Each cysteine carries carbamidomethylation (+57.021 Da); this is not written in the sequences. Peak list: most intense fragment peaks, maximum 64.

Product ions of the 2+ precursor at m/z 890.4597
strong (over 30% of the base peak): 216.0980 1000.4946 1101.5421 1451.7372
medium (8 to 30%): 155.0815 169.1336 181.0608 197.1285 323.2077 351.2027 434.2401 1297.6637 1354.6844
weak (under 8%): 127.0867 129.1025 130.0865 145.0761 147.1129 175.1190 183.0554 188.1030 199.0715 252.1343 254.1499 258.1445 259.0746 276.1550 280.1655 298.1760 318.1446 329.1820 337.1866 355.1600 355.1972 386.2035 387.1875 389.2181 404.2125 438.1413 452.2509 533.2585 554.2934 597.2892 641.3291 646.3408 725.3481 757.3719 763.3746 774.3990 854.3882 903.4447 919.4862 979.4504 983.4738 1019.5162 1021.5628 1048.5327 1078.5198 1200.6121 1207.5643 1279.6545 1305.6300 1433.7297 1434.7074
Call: SQIPGPVTPEQLEQEK
ID confidence: 0.99
Precursor mass error: -0.1 ppm | Explained intensity: 79% | Bond coverage: 14 of 15 | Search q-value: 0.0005 | Precursor neutral mass: 1778.905 Da | Order not fixed by the main ion series: S1-Q2
Labelled peaks:
- 216.0980: b(2)
- 1000.4946: y(8)
- 1451.7372: y(13)
- 1101.5421: y(9)
- 1297.6637: y(11)
- 169.1336: internal PV-CO
- 155.0815: internal PG
- 351.2027: internal PGPV
- 1354.6844: y(12)
- 197.1285: internal PV
- 329.1820: b(3)
- 199.0715: b(2)-NH3
- 298.1760: internal PVT
- 452.2509: internal PGPVT
- 533.2585: y(4)
- 280.1655: internal PVT-H2O
- 252.1343: internal PGP
- 147.1129: y(1)
- 774.3990: y(6)
- 254.1499: internal GPV
- 129.1025: y(1)-H2O
- 646.3408: y(5)
- 355.1600: internal PEQ
- 404.2125: y(3)
- 127.0867: internal PG-CO
- 597.2892: internal PEQLE
- 1433.7297: y(13)-H2O
- 1279.6545: y(11)-H2O
- 1200.6121: y(10)
- 276.1550: y(2)
- 387.1875: y(3)-NH3
- 983.4738: y(8)-NH3
- 355.1972: internal GPVT
- 757.3719: y(6)-NH3
- 1434.7074: y(13)-NH3
- 725.3481: internal PEQLEQ
- 130.0865: y(1)-NH3
- 258.1445: y(2)-H2O
- 903.4447: y(7)
- 386.2035: y(3)-H2O
- 188.1030: a(2)

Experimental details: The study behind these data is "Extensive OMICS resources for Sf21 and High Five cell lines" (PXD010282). Organisms in this study: Spodoptera frugiperda and Trichoplusia ni. Sample details: strain: Sf21; material: cells; extract: tryptic peptides, high pH reversed-phase prefractionated; method: MaxQuant Andromeda peak list, HCD FTMS. Digestion was done with trypsin. The software merged each recognised isotope cluster into one peak at charge 1.